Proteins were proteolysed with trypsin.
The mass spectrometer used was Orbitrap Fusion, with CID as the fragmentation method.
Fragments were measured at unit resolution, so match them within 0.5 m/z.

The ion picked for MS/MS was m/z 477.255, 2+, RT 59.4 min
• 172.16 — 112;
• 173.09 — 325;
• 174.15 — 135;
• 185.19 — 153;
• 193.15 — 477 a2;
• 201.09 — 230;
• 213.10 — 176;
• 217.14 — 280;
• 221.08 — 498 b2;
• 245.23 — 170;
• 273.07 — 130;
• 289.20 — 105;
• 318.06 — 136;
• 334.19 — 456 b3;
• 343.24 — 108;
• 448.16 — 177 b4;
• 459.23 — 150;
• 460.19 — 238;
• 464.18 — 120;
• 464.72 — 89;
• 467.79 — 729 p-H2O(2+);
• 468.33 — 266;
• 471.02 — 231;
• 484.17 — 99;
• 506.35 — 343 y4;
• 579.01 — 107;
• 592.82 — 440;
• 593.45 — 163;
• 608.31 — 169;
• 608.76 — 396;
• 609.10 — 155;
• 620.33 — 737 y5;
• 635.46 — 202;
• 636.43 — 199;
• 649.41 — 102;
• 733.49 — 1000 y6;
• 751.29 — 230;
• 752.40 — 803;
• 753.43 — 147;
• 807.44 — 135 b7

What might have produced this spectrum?
GYLNPYVK (prob. 95%)

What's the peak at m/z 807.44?
At m/z 807.44 the ion is b7, which denotes the first 7 residues (GYLNPYV), charge 1+.

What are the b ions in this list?
b2, b3, b4 and b7.

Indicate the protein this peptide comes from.
Protein transport protein SEC24 (AB1Y20_009901, A0AB34K270), residues 219 to 226.